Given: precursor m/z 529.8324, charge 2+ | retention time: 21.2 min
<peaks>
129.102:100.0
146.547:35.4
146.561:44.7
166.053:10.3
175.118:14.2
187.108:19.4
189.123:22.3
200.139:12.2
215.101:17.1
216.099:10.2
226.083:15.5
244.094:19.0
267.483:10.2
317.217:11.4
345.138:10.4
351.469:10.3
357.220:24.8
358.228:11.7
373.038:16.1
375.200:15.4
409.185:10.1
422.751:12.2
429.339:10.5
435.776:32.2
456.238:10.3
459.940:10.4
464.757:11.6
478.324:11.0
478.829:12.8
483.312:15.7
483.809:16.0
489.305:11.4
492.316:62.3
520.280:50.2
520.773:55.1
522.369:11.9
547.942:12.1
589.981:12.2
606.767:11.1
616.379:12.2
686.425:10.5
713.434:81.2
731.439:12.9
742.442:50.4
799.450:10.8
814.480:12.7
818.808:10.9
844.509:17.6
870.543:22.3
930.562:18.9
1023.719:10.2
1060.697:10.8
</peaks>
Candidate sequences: {"KAKELATKLG": "99%"}
Modifications: none; Elemental formula: C47H87N13O14; Share of listed intensity explained: 29%; Cleavages seen: 7 of 9; From protein: Large ribosomal subunit protein eL8 (RPL7A, P62424); Position in protein: 257-266; Precursor neutral mass: 1057.650 Da; Order not shown by the fragments: E4-L5, A6-T7
Assigned peaks:
<peaks>
129.102:100.0 <n/a>
146.547:35.4 <n/a>
146.561:44.7 <n/a>
166.053:10.3 <n/a>
175.118:14.2 <n/a>
187.108:19.4 <n/a>
189.123:22.3 <y2>
200.139:12.2 <b2>
215.101:17.1 <n/a>
216.099:10.2 <n/a>
226.083:15.5 <n/a>
244.094:19.0 <n/a>
267.483:10.2 <n/a>
317.217:11.4 <y3>
345.138:10.4 <n/a>
351.469:10.3 <n/a>
357.220:24.8 <y7-H2O++>
358.228:11.7 <n/a>
373.038:16.1 <n/a>
375.200:15.4 <n/a>
409.185:10.1 <n/a>
422.751:12.2 <n/a>
429.339:10.5 <n/a>
435.776:32.2 <b8++>
456.238:10.3 <n/a>
459.940:10.4 <n/a>
464.757:11.6 <n/a>
478.324:11.0 <n/a>
478.829:12.8 <n/a>
483.312:15.7 <b9-H2O++>
483.809:16.0 <b9-NH3++>
489.305:11.4 <y5>
492.316:62.3 <b9++>
520.280:50.2 <n/a>
520.773:55.1 <n/a>
522.369:11.9 <n/a>
547.942:12.1 <n/a>
589.981:12.2 <n/a>
606.767:11.1 <n/a>
616.379:12.2 <n/a>
686.425:10.5 <n/a>
713.434:81.2 <n/a>
731.439:12.9 <y7>
742.442:50.4 <b7>
799.450:10.8 <n/a>
814.480:12.7 <n/a>
818.808:10.9 <n/a>
844.509:17.6 <n/a>
870.543:22.3 <b8>
930.562:18.9 <y9>
1023.719:10.2 <n/a>
1060.697:10.8 <n/a>
</peaks>

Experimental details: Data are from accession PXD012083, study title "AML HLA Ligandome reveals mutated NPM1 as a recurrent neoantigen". Sample from Homo sapiens. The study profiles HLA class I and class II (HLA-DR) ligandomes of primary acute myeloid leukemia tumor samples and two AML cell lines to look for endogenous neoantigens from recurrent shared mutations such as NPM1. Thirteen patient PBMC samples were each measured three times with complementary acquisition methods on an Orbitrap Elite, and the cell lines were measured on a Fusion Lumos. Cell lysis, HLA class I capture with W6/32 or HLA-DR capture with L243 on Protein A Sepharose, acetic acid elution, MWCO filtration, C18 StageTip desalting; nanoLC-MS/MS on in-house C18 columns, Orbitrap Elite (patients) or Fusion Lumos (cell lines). The sample: clinical group: acute myeloid leukemia; extract: HLA-bound peptides (immunoprecipitation). These peptides were analyzed without prior protease digestion. Acquired with HCD fragmentation.